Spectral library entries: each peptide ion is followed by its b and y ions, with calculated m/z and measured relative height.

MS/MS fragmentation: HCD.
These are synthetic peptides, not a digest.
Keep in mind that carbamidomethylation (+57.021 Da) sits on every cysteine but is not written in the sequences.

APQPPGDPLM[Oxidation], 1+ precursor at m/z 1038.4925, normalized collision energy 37
376.19 / 100.0 <y3>, 742.34 / 82.5 <y7>,
279.14 / 65.0 <y2>, 645.29 / 42.5 <y6>,
166.05 / 35.0 <y1>, 297.16 / 22.5 <b3>,
394.21 / 20.0 <b4>, 169.10 / 17.5 <b2>,
663.31 / 12.5 <b7>, 491.22 / 7.5 <y4>,
548.24 / 2.5 <y5>

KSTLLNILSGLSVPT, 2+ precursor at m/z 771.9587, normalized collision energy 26
217.12 / 100.0 <y2>, 1326.80 / 15.0 <b13>,
1327.78 / 7.0 <y13>, 614.37 / 4.0 <b12++>,
316.19 / 3.0 <y3>, 770.48 / 3.0 <b7>,
883.56 / 3.0 <b8>, 1140.70 / 3.0 <b11>,
1227.73 / 3.0 <b12>, 543.35 / 2.0 <b5>,
570.85 / 2.0 <b11++>, 970.59 / 2.0 <b9>,
1027.61 / 2.0 <b10>

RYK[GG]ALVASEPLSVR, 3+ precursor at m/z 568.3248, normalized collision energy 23
571.36 / 100.0 <y5>, 787.43 / 42.0 <y7>,
858.47 / 41.0 <y8>, 286.18 / 28.0 <y5++>,
423.25 / 25.0 <b6++>, 458.77 / 23.0 <b7++>,
562.31 / 21.0 <b3>, 566.81 / 20.0 <b9++>,
746.43 / 17.0 <b5>, 845.50 / 17.0 <b6>,
700.40 / 14.0 <y6>, 373.72 / 12.0 <b5++>,
502.29 / 11.0 <b8++>, 1132.61 / 10.0 <b9>,
916.54 / 9.0 <b7>, 957.54 / 9.0 <y9>,
633.35 / 5.0 <b4>, 361.22 / 4.0 <y3>,
429.74 / 4.0 <y8++>, 474.30 / 4.0 <y4>,
479.27 / 4.0 <y9++>, 175.12 / 2.0 <y1>,
394.22 / 2.0 <y7++>, 1003.57 / 2.0 <b8>,
350.70 / 1.0 <y6++>, 615.34 / 1.0 <b10++>

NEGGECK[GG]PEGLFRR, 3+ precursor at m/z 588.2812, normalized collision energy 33
760.38 / 100.0 <y12++>, 731.86 / 20.0 <y11++>,
437.75 / 18.0 <y7++>, 638.83 / 16.0 <y9++>,
824.90 / 10.0 <y13++>, 244.09 / 9.0 <b2>,
703.35 / 9.0 <y10++>, 558.82 / 6.0 <y8++>,
175.12 / 5.0 <y1>, 324.70 / 4.0 <y5++>,
648.39 / 3.0 <y5>, 874.49 / 3.0 <y7>

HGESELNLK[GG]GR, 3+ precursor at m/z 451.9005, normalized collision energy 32
540.20 / 100.0 <b5>, 474.28 / 85.0 <y3>,
587.36 / 58.0 <y4>, 701.41 / 56.0 <y5>,
232.14 / 50.0 <y2>, 653.29 / 41.0 <b6>,
767.33 / 26.0 <b7>, 411.16 / 20.0 <b4>,
195.09 / 17.0 <b2>, 324.13 / 17.0 <b3>,
175.12 / 12.0 <y1>, 294.18 / 9.0 <y4++>,
880.42 / 6.0 <b8>, 814.49 / 5.0 <y6>,
351.21 / 1.0 <y5++>